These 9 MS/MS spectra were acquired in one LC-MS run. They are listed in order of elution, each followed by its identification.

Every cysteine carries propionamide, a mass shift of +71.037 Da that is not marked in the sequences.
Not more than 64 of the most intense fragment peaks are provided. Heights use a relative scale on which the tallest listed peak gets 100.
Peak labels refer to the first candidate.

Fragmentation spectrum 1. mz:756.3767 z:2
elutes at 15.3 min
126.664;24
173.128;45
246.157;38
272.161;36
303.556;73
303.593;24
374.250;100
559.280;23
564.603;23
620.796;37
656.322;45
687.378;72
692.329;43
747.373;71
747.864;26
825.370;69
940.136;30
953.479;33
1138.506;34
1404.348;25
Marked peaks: [(374.25, "y3"), (687.38, "y6"), (953.48, "y8"), (620.80, "y11++"), (656.32, "y12++"), (272.16, "b3"), (559.28, "b6"), (825.37, "b8"), (1138.51, "b11"), (173.13, "a2"), (747.37, "precursor-H2O++"), (747.86, "precursor-NH3++")]
Top hit: SIAATDHEPTDARK
Confidence: good
Competing matches: n/a
Calculated monoisotopic mass: 1510.7376 Da
Error: +0.8 ppm
Share of listed intensity explained: 68%
Measured neutral mass: 1510.739 Da
Order not fixed by the main ion series: S1-I2, A4-D6, H7-E8, P9-D11, A12-K14

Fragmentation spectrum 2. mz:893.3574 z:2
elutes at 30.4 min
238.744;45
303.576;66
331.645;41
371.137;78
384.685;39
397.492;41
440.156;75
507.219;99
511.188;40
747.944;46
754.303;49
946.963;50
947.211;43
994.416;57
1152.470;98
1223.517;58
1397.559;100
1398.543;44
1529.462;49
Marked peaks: [(507.22, "y4"), (994.42, "y9"), (1152.47, "y11"), (1223.52, "y12"), (1397.56, "y13"), (754.30, "y14-H2O++"), (371.14, "b3-H2O")]
Top hit: EMQCAGTDDGSIDACK
Confidence: good
Competing matches: n/a
Calculated monoisotopic mass: 1784.7015 Da
Error: -0.7 ppm
Share of listed intensity explained: 48%
Measured neutral mass: 1784.700 Da
Order not fixed by the main ion series: E1-Q3, G6-T7, D8-I12, D13-K16

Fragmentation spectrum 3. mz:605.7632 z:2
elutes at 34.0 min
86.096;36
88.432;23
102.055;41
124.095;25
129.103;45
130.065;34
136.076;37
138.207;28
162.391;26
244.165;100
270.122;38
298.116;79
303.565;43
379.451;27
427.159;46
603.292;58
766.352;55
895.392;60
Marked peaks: [(244.17, "y2"), (603.29, "y5"), (766.35, "y6"), (895.39, "y7"), (129.10, "y1-H2O"), (298.12, "b2-H2O"), (427.16, "b3-H2O"), (102.06, "a1"), (136.08, "immonium Y")]
Top hit: EWEYCGQPK
Confidence: firm
Competing matches: n/a
Calculated monoisotopic mass: 1209.5125 Da
Error: -0.5 ppm
Share of listed intensity explained: 65%
Measured neutral mass: 1209.512 Da
Order not fixed by the main ion series: E1-W2, C5-Q7, P8-K9

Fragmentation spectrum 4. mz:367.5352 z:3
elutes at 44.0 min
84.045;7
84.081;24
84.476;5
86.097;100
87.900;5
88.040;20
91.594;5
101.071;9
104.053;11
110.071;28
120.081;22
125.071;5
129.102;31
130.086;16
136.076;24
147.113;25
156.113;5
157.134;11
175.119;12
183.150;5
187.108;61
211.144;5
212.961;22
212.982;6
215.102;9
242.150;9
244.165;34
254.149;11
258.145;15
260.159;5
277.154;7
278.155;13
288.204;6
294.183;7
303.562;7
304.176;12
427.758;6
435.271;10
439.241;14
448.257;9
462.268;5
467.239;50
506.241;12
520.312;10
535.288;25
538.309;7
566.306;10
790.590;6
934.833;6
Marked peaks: [(147.11, "y1"), (278.16, "y2"), (448.26, "y4"), (535.29, "y5"), (304.18, "b2"), (467.24, "b3"), (566.31, "b4"), (129.10, "y1-H2O"), (130.09, "y1-NH3"), (439.24, "a3"), (538.31, "a4"), (187.11, "VS internal"), (258.15, "SGL internal"), (84.08, "immonium K-NH3"), (86.10, "immonium L/I"), (104.05, "immonium M"), (120.08, "immonium F"), (136.08, "immonium Y")]
Top hit: RFYVSGLMK
Confidence: firm
Competing matches: n/a
Calculated monoisotopic mass: 1099.5848 Da
Error: -1.0 ppm
Share of listed intensity explained: 61%
Measured neutral mass: 1099.584 Da
Order not fixed by the main ion series: R1-F2, G6-L7

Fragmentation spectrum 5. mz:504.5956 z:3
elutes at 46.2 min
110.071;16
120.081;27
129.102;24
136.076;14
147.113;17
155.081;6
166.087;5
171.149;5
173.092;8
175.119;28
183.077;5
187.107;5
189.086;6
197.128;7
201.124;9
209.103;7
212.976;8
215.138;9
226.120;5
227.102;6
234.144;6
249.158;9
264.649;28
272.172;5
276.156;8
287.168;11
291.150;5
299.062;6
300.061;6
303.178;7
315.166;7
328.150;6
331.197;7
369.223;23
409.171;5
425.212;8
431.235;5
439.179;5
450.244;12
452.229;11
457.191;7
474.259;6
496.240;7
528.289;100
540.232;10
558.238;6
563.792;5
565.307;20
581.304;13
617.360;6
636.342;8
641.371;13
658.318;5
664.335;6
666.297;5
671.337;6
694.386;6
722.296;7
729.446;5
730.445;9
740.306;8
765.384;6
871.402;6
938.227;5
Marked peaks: [(175.12, "y1"), (303.18, "y2"), (431.24, "y3"), (528.29, "y4"), (264.65, "y4++"), (641.37, "y5"), (871.40, "b8"), (369.22, "y6-NH3++"), (183.08, "b2-H2O"), (409.17, "b4-H2O"), (740.31, "b7-H2O"), (173.09, "a2"), (328.15, "PET internal"), (457.19, "PETE internal"), (558.24, "PETET internal")]
Top hit: EAPETETLLPQQR
Confidence: good
Competing matches: n/a
Calculated monoisotopic mass: 1510.7627 Da
Error: +1.5 ppm
Share of listed intensity explained: 38%
Measured neutral mass: 1510.765 Da
Order not fixed by the main ion series: E1-L8

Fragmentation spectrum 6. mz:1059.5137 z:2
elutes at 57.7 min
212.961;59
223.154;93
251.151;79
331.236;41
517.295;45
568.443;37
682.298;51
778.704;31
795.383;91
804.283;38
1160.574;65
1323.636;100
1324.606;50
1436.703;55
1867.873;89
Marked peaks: [(331.24, "y3"), (517.30, "y5"), (1160.57, "y11"), (1323.64, "y12"), (1436.70, "y13"), (1867.87, "y17"), (251.15, "b2"), (682.30, "b6"), (795.38, "b7"), (223.15, "a2")]
Top hit: HIDCAAIYGNETEIGEALK
Confidence: good
Competing matches: n/a
Calculated monoisotopic mass: 2117.0099 Da
Error: +1.4 ppm
Share of listed intensity explained: 77%
Measured neutral mass: 2117.013 Da
Order not fixed by the main ion series: H1-I2, D3-A6, G9-I14, G15-E16, A17-K19

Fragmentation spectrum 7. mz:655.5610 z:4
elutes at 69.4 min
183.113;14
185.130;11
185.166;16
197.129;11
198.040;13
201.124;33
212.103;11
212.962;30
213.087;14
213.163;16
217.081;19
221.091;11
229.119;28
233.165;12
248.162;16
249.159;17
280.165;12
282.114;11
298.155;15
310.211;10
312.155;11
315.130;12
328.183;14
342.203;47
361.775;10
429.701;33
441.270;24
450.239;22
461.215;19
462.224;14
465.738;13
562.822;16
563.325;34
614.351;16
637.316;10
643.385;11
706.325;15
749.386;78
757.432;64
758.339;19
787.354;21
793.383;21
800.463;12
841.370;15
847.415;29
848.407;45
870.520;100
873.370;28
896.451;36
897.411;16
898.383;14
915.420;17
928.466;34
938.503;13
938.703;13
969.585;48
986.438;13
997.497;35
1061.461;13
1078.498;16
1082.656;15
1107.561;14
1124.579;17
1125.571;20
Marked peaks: [(248.16, "y2"), (450.24, "y4"), (563.33, "y5"), (749.39, "y7"), (896.45, "y8"), (997.50, "y9"), (1125.57, "y10"), (787.35, "b8"), (915.42, "b10"), (1078.50, "b11"), (1107.56, "y10-H2O"), (706.33, "y13-NH3++"), (841.37, "b9-NH3"), (897.41, "b10-H2O"), (898.38, "b10-NH3"), (1061.46, "b11-NH3"), (315.13, "EQG internal")]
Top hit: TGIEQGSNAGYLSESQTFGELAMTK
Confidence: good
Competing matches: n/a
Calculated monoisotopic mass: 2618.2170 Da
Error: -0.8 ppm
Share of listed intensity explained: 28%
Measured neutral mass: 2618.215 Da
Order not fixed by the main ion series: T1-N8, A9-G10, L12-S15, G19-E20, A22-M23, T24-K25
Probable co-eluting peptide: IDIVINNAGILR, 2+, precursor 655.89. Ions: b2 229.12, b3 342.20, b4 441.27, y7 757.43, y8 870.52, y9 969.59

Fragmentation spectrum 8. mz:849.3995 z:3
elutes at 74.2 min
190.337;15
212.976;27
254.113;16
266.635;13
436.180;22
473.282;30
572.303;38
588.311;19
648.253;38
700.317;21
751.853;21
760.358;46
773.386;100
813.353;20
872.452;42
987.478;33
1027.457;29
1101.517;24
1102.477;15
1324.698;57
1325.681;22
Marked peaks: [(473.28, "y4"), (588.31, "y5"), (773.39, "y7"), (872.45, "y8"), (987.48, "y9"), (1101.52, "y10"), (760.36, "y14++"), (700.32, "b7"), (1027.46, "b10"), (751.85, "y14-NH3++"), (813.35, "b8-H2O"), (436.18, "SSFN internal")]
Top hit: ESGPTLDMPVPSSFNDVGQDGQLR
Confidence: good
Competing matches: n/a
Calculated monoisotopic mass: 2545.1755 Da
Error: +0.5 ppm
Share of listed intensity explained: 63%
Measured neutral mass: 2545.177 Da
Order not fixed by the main ion series: E1-D7, M8-V10, P11-F14, G18-Q19, G21-R24

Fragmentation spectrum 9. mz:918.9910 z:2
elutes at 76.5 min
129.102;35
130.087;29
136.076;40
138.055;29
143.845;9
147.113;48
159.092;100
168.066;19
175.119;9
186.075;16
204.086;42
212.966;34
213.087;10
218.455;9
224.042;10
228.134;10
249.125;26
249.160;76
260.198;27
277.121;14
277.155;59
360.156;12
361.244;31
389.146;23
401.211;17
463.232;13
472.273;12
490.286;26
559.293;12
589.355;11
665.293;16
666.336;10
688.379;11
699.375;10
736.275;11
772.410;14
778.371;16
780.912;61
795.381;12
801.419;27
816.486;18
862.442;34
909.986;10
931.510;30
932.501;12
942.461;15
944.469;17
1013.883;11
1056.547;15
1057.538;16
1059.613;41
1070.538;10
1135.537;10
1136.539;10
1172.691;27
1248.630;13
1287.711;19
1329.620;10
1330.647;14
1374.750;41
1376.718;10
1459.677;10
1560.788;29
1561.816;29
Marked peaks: [(147.11, "y1"), (260.20, "y2"), (361.24, "y3"), (490.29, "y4"), (589.36, "y5"), (816.49, "y7"), (931.51, "y8"), (1059.61, "y9"), (1172.69, "y10"), (1287.71, "y11"), (1374.75, "y12"), (780.91, "y13++"), (862.44, "y14++"), (277.16, "b2"), (463.23, "b3"), (665.29, "b5"), (778.37, "b6"), (1135.54, "b9"), (1248.63, "b10"), (129.10, "y1-H2O"), (130.09, "y1-NH3"), (472.27, "y4-H2O"), (772.41, "y13-NH3++"), (1330.65, "b11-NH3"), (249.16, "a2"), (909.99, "precursor-H2O++"), (228.13, "NI internal"), (389.15, "WSD internal"), (136.08, "immonium Y"), (159.09, "immonium W"), (1136.54, "b9 isotope")]
Top hit: IYWSDLKDNIVETIK
Confidence: firm
Competing matches: n/a
Calculated monoisotopic mass: 1835.9669 Da
Error: +0.3 ppm
Share of listed intensity explained: 63%
Measured neutral mass: 1835.967 Da
Order not fixed by the main ion series: none

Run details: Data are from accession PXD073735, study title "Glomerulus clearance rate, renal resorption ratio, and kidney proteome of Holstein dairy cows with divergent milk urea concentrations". Organism(s): Bos taurus. Experimental condition: strain: German Holstein; material: kidney cortex and medulla; medium: total mixed ration, 15% crude protein. The protease used was trypsin. The data come from Q Exactive HF.